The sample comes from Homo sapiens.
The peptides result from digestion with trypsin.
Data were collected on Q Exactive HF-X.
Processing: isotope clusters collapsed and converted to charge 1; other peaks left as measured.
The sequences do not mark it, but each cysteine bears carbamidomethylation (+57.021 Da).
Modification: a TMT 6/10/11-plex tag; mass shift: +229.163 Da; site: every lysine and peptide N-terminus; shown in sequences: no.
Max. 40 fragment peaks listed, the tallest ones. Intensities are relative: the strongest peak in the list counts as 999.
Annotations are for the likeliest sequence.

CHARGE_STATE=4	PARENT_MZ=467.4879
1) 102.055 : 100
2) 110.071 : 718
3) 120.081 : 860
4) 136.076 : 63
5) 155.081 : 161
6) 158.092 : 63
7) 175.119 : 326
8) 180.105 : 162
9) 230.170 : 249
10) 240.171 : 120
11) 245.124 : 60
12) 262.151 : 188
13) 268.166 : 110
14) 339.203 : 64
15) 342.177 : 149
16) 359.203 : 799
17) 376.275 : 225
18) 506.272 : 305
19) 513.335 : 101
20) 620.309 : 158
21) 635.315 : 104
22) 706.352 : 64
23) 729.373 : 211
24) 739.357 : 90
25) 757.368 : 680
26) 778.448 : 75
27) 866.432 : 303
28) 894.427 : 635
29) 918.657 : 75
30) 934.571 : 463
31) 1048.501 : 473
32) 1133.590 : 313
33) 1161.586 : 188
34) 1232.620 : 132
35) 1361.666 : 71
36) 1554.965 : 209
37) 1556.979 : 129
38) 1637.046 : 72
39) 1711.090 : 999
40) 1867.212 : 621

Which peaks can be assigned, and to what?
{"immonium F": 120.08, "y3": 359.20, "immonium H": 110.07, "b5": 757.37, "b6": 894.43, "b8": 1048.50, "y1": 175.12, "a9": 1133.59, "y4": 506.27, "a6": 866.43, "intact tag": 230.17, "a5": 729.37, "b9": 1161.59, "y2": 262.15, "y3++": 180.11, "int. PG": 155.08, "b4": 620.31, "y3-NH3": 342.18, "b10": 1232.62, "int. PGI": 268.17, "y5": 635.32, "immonium E": 102.06, "b5-H2O": 739.36, "b11": 1361.67, "int. PGIA": 339.20, "y6": 706.35, "y1-NH3": 158.09, "y2-NH3": 245.12}

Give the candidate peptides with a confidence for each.
ESSSHHPGIAEFPSR (confident)

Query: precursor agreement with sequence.
The calculated m/z equals 467.4879; accordingly, the error equals +0.1 ppm.

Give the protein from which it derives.
Fibrinogen alpha chain (FGA, P02671), residues 559 to 573.